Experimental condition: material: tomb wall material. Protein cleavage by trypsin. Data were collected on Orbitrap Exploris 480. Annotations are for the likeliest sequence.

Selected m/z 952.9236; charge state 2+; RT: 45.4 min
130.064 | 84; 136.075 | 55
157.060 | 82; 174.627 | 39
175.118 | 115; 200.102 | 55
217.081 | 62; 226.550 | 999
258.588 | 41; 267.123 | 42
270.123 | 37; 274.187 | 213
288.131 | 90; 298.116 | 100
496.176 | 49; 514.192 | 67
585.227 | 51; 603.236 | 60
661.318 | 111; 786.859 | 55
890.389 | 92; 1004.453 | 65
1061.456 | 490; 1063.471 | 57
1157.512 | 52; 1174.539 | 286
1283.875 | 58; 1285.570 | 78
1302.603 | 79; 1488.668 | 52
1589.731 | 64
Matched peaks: nothing assigned
Matches: not identified